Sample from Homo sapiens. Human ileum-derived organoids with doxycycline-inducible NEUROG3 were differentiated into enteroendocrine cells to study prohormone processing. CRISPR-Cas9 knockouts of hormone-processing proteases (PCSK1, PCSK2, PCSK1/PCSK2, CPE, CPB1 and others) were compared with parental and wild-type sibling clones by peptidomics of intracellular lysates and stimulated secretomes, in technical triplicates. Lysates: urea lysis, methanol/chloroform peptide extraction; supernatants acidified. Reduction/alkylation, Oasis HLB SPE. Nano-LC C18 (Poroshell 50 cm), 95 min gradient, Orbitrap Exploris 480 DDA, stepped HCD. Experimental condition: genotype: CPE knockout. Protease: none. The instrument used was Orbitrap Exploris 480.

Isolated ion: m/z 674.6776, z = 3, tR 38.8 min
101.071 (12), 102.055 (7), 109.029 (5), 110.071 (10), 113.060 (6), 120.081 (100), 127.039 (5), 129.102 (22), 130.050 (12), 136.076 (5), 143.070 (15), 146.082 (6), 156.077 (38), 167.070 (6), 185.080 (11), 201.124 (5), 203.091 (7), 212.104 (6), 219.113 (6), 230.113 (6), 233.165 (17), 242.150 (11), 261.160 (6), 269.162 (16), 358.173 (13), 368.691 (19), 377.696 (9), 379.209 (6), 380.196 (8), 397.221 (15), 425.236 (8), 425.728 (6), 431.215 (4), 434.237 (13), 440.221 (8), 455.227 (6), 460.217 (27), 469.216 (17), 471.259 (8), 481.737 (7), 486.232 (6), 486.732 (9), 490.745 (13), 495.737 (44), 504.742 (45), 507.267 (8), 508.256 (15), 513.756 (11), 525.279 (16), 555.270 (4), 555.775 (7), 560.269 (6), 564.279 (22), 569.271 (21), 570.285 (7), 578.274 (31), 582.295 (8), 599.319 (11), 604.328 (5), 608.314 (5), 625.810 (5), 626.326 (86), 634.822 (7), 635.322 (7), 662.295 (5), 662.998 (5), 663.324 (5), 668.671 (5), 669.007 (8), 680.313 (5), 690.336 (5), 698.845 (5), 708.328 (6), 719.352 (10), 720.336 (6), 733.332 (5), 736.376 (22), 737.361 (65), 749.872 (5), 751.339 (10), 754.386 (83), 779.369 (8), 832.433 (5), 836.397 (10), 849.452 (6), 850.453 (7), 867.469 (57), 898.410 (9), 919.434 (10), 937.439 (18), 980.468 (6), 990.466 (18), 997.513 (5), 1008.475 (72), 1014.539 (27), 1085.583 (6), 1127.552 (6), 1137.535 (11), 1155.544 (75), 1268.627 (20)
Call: [Acetyl]-SKPHSEAGTAFIQTQQLH, strong or SK[Acetyl]PHSEAGTAFIQTQQLH, very weak
These differ only in where the modification sits.
Modified residues: acetylation on the N-terminus | Calculated mass: 2020.9967 Da | Precursor error: +7.1 ppm | Share of listed intensity explained: 79% | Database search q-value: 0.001 | Source protein: Pyruvate kinase PKM (PKM, P14618) | Location: 2-19 | Organism: Homo sapiens
Explained peaks, assuming the first:
* 101.071 = Imm-Q
* 102.055 = a1
* 110.071 = Imm-H
* 120.081 = Imm-F
* 130.050 = b1
* 156.077 = y1
* 212.104 = internal QT-18
* 219.113 = internal AF
* 230.113 = internal QT
* 233.165 = internal FI-28
* 242.150 = internal IQ
* 261.160 = internal FI
* 269.162 = y2
* 358.173 = internal QTQ
* 368.691 = y6-18(2+)
* 377.696 = y6(2+)
* 379.209 = y3-18
* 380.196 = y3-17
* 397.221 = y3
* 425.236 = y7-18(2+)
* 425.728 = y7-17(2+)
* 434.237 = y7(2+)
* 460.217 = b9-18(2+)
* 471.259 = internal IQTQ
* 486.232 = internal QTQQ
* 495.737 = b10-18(2+)
* 504.742 = b10(2+)
* 507.267 = y4-18
* 508.256 = y4-17
* 525.279 = y4
* 569.271 = b11-18(2+)
* 578.274 = b11(2+)
* 608.314 = y5-18
* 625.810 = b12-18(2+)
* 626.326 = y5
* 634.822 = b12(2+)
* 635.322 = b12(2+) M+1
* 668.671 = precursor-18(3+)
* 669.007 = precursor-18(3+) M+1
* 690.336 = b13-17(2+)
* 698.845 = b13(2+)
* 708.328 = b6
* 736.376 = y6-18
* 737.361 = y6-17
* 754.386 = y6
* 779.369 = b7
* 836.397 = b8
* 849.452 = y7-18
* 867.469 = y7
* 919.434 = b9-18
* 937.439 = b9
* 990.466 = b10-18
* 997.513 = y8-17
* 1008.475 = b10
* 1014.539 = y8
* 1085.583 = y9
* 1127.552 = a11
* 1137.535 = b11-18
* 1155.544 = b11
* 1268.627 = b12